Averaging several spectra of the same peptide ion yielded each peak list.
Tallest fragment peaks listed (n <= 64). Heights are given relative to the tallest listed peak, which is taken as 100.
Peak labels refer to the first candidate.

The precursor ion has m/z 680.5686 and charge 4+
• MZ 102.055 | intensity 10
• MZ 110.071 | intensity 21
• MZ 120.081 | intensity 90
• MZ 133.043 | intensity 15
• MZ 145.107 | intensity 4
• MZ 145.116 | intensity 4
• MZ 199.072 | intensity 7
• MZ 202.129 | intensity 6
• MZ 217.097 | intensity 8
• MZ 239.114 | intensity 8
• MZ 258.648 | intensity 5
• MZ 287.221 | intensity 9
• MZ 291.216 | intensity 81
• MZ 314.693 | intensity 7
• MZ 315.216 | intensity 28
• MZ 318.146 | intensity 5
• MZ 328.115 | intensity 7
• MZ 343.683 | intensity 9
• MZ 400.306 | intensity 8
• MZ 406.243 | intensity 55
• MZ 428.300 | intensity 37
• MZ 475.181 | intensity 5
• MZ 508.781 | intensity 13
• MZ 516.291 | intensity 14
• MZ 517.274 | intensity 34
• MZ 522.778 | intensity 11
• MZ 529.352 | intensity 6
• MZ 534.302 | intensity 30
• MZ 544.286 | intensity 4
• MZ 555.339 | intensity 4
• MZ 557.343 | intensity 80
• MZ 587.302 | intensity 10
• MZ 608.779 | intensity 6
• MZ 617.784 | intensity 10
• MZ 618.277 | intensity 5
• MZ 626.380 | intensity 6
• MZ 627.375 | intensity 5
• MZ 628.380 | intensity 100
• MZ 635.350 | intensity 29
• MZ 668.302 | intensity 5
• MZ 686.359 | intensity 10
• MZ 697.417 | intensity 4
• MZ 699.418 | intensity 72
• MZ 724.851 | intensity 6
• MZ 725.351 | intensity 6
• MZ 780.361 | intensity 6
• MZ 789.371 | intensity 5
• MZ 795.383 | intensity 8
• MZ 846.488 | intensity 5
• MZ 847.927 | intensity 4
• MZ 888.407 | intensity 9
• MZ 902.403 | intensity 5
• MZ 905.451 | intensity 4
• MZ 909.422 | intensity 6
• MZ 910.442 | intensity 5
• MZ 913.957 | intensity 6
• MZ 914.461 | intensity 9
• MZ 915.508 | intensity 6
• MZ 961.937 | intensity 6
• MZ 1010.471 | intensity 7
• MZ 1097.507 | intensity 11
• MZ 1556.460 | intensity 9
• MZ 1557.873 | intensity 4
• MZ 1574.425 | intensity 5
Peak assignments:
291.216	y1
406.243	y2
534.302	y3
635.350	y4
795.383	y5
909.422	y6
1010.471	y7
1097.507	y8
617.784	y9^2+
724.851	y11^2+
789.371	y12^2+
202.129	b1
315.216	b2
428.300	b3
557.343	b4
628.380	b5
699.418	b6
846.488	b7
516.291	y3-H2O
517.274	y3-NH3
258.648	y3-H2O^2+
608.779	y9-H2O^2+
780.361	y12-H2O^2+
888.407	y14-H3PO4^2+
961.937	y15-H3PO4^2+
915.508	b8-H3PO4
913.957	b16-H3PO4^2+
287.221	a2
400.306	a3
529.352	a4
239.114	TH internal
102.055	Imm-E
110.071	Imm-H
120.081	Imm-F
133.043	Imm-C(cam)
145.107	tag ion
618.277	y9^2+ 13C
725.351	y11^2+ 13C
914.461	b16-H3PO4^2+ 13C
Best candidate: (+144.10)-GILEAAFS(+79.97)EELTHSTNC(+57.02)TQDK(+144.10), probability 99%
PTMs: an iTRAQ 4-plex tag on the N-terminus, phosphorylation on S8, carbamidomethylation on C17 and an iTRAQ 4-plex tag on K21
Chemical formula: C106[13C]6H180N29[15N]2O43PS
Backbone bonds with an ion: 18 of 20
Source protein: C3a anaphylatoxin chemotactic receptor (C3ar1, O09047)
Organism: Mus musculus
Order not shown by the fragments: S8-E9, L11-T12

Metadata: Sample from Mus musculus. Fragmentation method: HCD.